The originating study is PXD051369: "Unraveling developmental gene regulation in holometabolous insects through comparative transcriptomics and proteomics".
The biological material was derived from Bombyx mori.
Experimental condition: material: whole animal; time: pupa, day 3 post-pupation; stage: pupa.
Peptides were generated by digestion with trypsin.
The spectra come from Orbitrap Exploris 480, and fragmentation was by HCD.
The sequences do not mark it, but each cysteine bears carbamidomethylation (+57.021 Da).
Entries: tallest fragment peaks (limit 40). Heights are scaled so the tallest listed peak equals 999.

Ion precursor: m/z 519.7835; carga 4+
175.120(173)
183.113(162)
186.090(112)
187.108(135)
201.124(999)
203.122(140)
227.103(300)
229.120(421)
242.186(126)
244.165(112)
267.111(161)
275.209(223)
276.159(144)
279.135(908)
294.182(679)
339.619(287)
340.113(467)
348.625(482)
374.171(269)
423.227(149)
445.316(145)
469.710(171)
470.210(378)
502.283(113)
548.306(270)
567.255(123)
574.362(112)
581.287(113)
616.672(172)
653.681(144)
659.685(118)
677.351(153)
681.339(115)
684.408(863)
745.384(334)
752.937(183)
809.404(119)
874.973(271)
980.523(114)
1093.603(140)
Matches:
#1 VEVDEHPRPQTTLEGLKK (good)
Chemical formula: C90H150N26O30
Explained intensity: 34%
Organism: Bombyx mori
Measured neutral mass: 2075.105 Da
Peaks accounted for:
a2	201.12
b2	229.12
y2	275.21
y4	445.32
y5	574.36
y16³⁺	616.67
y17³⁺	659.69
y12²⁺	684.41
y13²⁺	752.94
y15²⁺	874.97
y17-NH3²⁺	980.52